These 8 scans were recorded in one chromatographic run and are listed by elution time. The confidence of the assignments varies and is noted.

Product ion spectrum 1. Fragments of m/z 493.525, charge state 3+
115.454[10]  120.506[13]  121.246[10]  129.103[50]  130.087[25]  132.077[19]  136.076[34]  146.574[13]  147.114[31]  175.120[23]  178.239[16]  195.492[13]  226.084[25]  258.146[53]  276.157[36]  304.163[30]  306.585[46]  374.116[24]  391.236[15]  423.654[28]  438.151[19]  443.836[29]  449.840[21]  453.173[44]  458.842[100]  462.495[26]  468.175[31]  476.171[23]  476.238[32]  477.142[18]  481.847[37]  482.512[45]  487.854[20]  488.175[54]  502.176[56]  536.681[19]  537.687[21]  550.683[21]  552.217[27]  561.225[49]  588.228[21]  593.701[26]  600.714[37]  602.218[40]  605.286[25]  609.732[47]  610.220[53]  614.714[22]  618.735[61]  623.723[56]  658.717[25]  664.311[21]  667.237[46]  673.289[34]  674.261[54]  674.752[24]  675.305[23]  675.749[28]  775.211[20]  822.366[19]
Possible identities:
  NQDSEYVEAEEK plus a calcium ion in place of two protons (+37.947 Da), site not determined (fairly high)
Annotation: 129.103: y1-H2O, 130.087: y1-NH3, 136.076: imm(Y), 147.114: y1, 226.084: b2-NH3, 258.146: y2-H2O, 276.157: y2, 476.238: y4, 487.854: parent-NH3 3+, 552.217: y9-H2O 2+, 561.225: y9 2+, 605.286: y5, 609.732: y10-H2O 2+, 610.220: y10-NH3 2+, 618.735: y10 2+, 674.261: y11-NH3 2+

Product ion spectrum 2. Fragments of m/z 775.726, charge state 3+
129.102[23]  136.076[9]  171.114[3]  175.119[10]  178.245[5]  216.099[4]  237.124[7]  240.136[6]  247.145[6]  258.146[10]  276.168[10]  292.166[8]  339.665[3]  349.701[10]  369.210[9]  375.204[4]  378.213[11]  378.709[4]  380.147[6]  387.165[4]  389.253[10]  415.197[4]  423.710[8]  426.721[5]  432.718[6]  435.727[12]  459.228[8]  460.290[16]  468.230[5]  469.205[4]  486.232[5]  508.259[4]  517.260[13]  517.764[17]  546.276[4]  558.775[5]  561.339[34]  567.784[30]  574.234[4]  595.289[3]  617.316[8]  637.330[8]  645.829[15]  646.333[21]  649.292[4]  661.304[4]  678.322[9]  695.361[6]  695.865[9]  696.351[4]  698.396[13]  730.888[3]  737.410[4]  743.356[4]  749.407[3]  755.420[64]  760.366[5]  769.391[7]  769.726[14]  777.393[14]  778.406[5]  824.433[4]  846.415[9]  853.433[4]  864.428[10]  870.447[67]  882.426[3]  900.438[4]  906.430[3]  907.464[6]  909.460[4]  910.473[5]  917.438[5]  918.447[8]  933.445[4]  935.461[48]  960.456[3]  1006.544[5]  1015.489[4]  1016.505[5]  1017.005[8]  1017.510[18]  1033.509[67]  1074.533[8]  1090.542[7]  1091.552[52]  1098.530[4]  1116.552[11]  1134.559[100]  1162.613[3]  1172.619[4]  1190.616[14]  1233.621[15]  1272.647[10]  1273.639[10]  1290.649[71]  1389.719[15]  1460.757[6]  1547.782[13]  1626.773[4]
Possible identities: not identified

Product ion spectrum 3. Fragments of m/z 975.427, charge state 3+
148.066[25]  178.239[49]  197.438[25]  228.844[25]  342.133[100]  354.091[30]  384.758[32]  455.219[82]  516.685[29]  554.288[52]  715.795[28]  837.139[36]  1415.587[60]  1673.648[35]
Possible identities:
  [Delta:H(2)C(2)]-EGEIVLAGSNPSAEEGAEDDGSDEHVER (low)
Annotation: 342.133: b3, 455.219: b4, 554.288: b5, 1415.587: y13

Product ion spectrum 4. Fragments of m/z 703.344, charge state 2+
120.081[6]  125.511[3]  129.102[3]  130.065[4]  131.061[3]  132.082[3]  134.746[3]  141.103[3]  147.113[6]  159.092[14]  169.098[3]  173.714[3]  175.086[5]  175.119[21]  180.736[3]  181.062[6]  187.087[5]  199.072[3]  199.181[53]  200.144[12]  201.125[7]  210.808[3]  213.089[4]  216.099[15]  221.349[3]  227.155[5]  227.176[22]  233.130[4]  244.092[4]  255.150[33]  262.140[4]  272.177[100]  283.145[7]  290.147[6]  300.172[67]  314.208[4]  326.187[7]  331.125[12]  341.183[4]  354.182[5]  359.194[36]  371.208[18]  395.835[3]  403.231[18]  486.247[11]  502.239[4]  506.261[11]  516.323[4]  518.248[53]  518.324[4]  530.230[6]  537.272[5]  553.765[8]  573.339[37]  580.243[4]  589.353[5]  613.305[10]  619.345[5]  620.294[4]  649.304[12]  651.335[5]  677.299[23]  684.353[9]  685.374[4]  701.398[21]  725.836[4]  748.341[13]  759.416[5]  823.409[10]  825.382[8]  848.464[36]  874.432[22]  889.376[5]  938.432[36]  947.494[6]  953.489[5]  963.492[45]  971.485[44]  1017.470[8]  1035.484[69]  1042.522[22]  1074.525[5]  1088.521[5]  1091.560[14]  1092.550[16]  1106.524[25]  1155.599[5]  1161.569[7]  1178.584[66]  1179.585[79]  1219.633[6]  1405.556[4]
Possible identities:
  WLAPN[Deamidated]GM[Oxidation]LFPDK (high)
Share of listed intensity explained: 45%
Source protein: Protein arginine N-methyltransferase 1 (prmt-1, Q9U2X0)
Order not shown by the fragments: W1-L2, G6-M7
Annotation: 120.081: imm(F), 129.102: y1-H2O, 147.113: y1, 159.092: imm(W), 262.140: y2, 272.177: a2, 300.172: b2, 341.183: y3-H2O, 359.194: y3, 371.208: b3, 486.247: y9-CH4SO 2+, 506.261: y4, 518.248: y9 2+, 530.230: internal-PN[Deamidated]GM[Oxidation]L, 553.765: y10 2+, 619.345: y5, 677.299: internal-PN[Deamidated]GM[Oxidation]LF, 823.409: y7, 874.432: y8-CH4SO, 938.432: y8, 971.485: y9-CH4SO, 1017.470: y9-H2O, 1035.484: y9, 1042.522: y10-CH4SO, 1088.521: y10-H2O, 1106.524: y10

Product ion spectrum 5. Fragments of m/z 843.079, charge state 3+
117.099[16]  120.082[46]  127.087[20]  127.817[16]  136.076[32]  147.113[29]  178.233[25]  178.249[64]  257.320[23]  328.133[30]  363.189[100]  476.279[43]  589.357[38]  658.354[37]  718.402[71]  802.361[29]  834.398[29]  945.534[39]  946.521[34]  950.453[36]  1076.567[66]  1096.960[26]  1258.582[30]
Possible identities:
  GSTSGPLYGPNQGSFMNIELISEK with an M+1 precursor (fairly high)
Share of listed intensity explained: 56%
Source protein: Dihydropyrimidine dehydrogenase [NADP(+)] (dpyd-1, Q18164)
Order not shown by the fragments: G1-F15, N17-I18, S22-E23
Annotation: 120.082: imm(F), 136.076: imm(Y), 147.113: y1, 363.189: y3, 476.279: y4, 589.357: y5, 718.402: y6, 802.361: b9-H2O, 945.534: y8, 1076.567: y9

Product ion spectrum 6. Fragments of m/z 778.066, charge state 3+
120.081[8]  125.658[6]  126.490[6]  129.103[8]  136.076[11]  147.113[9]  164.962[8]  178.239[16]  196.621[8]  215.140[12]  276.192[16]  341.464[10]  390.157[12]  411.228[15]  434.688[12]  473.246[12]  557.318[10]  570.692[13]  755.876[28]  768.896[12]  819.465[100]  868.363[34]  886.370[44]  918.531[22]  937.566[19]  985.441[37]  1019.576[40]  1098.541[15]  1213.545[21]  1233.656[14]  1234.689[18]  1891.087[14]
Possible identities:
  NSHGSASSSAVLDVTVPFLDSIK with an M+1 precursor (fairly high)
Share of listed intensity explained: 57%
Source protein: Muscle M-line assembly protein unc-89 (unc-89, O01761)
Order not shown by the fragments: N1-A10, P17-I22
Annotation: 120.081: imm(F), 129.103: y1-H2O, 147.113: y1, 434.688: b10-H2O 2+, 819.465: y7, 868.363: b10-H2O, 886.370: b10, 918.531: y8, 985.441: b11, 1019.576: y9, 1213.545: b13, 1233.656: y11

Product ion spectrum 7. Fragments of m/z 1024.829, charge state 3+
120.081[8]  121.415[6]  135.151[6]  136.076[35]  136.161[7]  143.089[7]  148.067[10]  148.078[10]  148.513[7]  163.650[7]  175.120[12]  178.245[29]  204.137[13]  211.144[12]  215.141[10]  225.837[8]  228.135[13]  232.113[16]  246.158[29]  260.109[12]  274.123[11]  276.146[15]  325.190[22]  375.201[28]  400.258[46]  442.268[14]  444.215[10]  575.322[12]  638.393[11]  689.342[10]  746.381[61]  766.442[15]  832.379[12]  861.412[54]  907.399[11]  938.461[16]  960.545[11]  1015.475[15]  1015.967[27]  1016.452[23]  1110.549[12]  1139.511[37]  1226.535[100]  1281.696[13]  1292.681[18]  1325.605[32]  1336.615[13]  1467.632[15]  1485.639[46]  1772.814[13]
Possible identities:
  LTINPVQLSDAGTYIC[Carbamidomethyl]VSDYN[Deamidated]GNTVEAR with an M+1 precursor (fairly high)
Share of listed intensity explained: 61%
Source protein: Basement membrane proteoglycan (unc-52, Q06561)
Order not shown by the fragments: L1-T2, I3-N4, P5-V6, Q7-I15, D19-Y20, G22-N23, T24-V25
Annotation: 136.076: imm(Y), 175.120: y1, 215.141: b2, 228.135: internal-IN, 232.113: internal-C[Carbamidomethyl]V-CO, 246.158: y2, 260.109: internal-C[Carbamidomethyl]V, 274.123: internal-IC[Carbamidomethyl], 325.190: internal-INP, 375.201: y3, 442.268: b4, 444.215: internal-QLSD, 575.322: y5, 638.393: b6, 746.381: y7, 861.412: y8, 1139.511: y10, 1226.535: y11, 1292.681: b13-H2O, 1325.605: y12, 1467.632: y13-H2O, 1485.639: y13

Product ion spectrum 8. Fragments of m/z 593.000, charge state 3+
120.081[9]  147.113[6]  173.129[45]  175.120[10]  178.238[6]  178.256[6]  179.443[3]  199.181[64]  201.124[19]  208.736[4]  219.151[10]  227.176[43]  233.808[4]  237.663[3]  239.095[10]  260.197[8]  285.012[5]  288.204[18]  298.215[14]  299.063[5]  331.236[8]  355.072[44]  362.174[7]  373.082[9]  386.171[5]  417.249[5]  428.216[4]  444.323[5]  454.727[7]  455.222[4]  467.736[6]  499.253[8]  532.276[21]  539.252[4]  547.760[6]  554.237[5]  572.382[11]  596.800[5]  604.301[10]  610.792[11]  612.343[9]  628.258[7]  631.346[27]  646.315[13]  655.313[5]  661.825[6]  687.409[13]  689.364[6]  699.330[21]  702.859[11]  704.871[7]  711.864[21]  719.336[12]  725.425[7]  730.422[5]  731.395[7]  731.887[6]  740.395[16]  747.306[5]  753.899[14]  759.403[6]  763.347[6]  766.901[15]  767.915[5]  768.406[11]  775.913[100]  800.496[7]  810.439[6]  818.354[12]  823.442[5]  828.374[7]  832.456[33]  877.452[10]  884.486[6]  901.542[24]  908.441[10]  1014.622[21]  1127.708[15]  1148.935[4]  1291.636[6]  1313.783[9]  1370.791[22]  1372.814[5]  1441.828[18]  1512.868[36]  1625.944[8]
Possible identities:
  ILAAGGEIITLDQLALK + a potassium ion in place of a proton (+37.956 Da) (site open) (fairly high)
Source protein: Large ribosomal subunit protein eL18 (rpl-18, O45946)
Annotation: 147.113: y1, 199.181: a2, 227.176: b2, 260.197: y2, 298.215: b3, 331.236: y3, 428.216: internal-DQLA, 444.323: y4, 572.382: y5, 687.409: y6, 704.871: y13 2+, 731.395: y14-H2O 2+, 731.887: y14-NH3 2+, 740.395: y14 2+, 766.901: y15-H2O 2+, 775.913: y15 2+, 800.496: y7, 823.442: y16-H2O 2+, 832.456: y16 2+, 901.542: y8, 1014.622: y9, 1127.708: y10

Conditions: This sample is of Caenorhabditis elegans origin. Experimental condition: material: whole body; genotype: wild type; treatment: Pseudomonas lurida MYb11; time: 12 h post L4 (young adult); medium: peptone-free medium plates. Proteolysis: trypsin. Acquired on Orbitrap Fusion Lumos with HCD.